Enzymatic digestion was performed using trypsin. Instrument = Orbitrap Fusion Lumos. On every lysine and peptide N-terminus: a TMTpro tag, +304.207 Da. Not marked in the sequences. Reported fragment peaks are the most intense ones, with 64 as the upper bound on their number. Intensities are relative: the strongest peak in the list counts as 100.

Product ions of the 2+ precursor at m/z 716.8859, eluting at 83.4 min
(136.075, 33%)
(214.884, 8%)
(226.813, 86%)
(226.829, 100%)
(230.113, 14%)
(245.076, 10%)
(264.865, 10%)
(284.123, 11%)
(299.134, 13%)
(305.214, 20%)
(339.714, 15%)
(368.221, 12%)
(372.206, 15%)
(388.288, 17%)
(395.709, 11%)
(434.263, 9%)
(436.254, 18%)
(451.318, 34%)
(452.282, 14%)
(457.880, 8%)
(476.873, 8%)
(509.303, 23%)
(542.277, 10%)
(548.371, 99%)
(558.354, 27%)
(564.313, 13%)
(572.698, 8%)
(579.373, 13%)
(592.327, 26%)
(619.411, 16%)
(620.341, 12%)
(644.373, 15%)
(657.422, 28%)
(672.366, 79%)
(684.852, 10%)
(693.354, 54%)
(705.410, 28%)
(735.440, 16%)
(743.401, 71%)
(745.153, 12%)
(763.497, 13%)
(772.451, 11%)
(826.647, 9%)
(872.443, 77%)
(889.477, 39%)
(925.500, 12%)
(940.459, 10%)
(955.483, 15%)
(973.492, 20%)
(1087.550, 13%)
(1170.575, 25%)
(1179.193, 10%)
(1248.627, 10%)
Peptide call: FGYAETQSLI
Probability correct: 0.98
Other possibilities: none found
Chemical formula: C60[13C]7H102N12[15N]2O20 | Precursor mass error: +0.1 ppm | Share of listed intensity explained: 30%
Matched peaks:
(136.075, 33%) (imm(Y))
(214.884, 8%) (none)
(226.813, 86%) (none)
(226.829, 100%) (none)
(230.113, 14%) (none)
(245.076, 10%) (none)
(264.865, 10%) (none)
(284.123, 11%) (none)
(299.134, 13%) (none)
(305.214, 20%) (tag ion)
(339.714, 15%) (none)
(368.221, 12%) (none)
(372.206, 15%) (none)
(388.288, 17%) (none)
(395.709, 11%) (none)
(434.263, 9%) (none)
(436.254, 18%) (none)
(451.318, 34%) (none)
(452.282, 14%) (b1)
(457.880, 8%) (none)
(476.873, 8%) (none)
(509.303, 23%) (b2)
(542.277, 10%) (none)
(548.371, 99%) (none)
(558.354, 27%) (none)
(564.313, 13%) (none)
(572.698, 8%) (none)
(579.373, 13%) (none)
(592.327, 26%) (none)
(619.411, 16%) (none)
(620.341, 12%) (none)
(644.373, 15%) (a3)
(657.422, 28%) (none)
(672.366, 79%) (b3)
(684.852, 10%) (none)
(693.354, 54%) (none)
(705.410, 28%) (none)
(735.440, 16%) (none)
(743.401, 71%) (b4)
(745.153, 12%) (none)
(763.497, 13%) (none)
(772.451, 11%) (none)
(826.647, 9%) (none)
(872.443, 77%) (b5)
(889.477, 39%) (none)
(925.500, 12%) (none)
(940.459, 10%) (none)
(955.483, 15%) (b6-H2O)
(973.492, 20%) (b6)
(1087.550, 13%) (none)
(1170.575, 25%) (b8-H2O)
(1179.193, 10%) (none)
(1248.627, 10%) (none)